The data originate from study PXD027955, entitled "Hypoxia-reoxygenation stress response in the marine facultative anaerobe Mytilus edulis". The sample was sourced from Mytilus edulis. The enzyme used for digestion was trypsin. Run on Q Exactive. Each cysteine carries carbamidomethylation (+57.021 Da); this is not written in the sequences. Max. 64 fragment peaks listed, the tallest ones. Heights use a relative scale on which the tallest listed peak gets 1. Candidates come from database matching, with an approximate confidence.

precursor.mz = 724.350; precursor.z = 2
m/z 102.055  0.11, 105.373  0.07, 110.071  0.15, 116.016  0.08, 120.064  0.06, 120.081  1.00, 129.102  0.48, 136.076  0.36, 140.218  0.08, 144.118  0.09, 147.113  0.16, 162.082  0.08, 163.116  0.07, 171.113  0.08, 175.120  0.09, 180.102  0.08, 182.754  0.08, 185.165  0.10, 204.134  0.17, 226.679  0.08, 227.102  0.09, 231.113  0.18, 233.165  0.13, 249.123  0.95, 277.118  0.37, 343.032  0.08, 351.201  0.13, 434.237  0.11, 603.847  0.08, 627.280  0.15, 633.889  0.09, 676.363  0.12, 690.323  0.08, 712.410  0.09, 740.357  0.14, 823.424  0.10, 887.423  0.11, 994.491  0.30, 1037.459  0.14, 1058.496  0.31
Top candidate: EFIGNFLEM(+15.99)FGK
Confidence in the match: very high, 99%
Elemental formula: C68H98N14O19S
Explained intensity: 66%
Backbone bonds with an ion: 8 of 11
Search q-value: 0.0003
Taxon: Mytilus edulis
Ion assignments:
a1 102.055
imm. F 120.081
y1-H2O 129.102
y1 147.113
IG internal 171.113
y2 204.134
a2 249.123
b2 277.118
y3 351.201
y4-CH4SO 434.237
y5 627.280
y6-CH4SO 676.363
b6-H2O 690.323
y6 740.357
y7 887.423
y9-CH4SO 994.491
y9 1058.496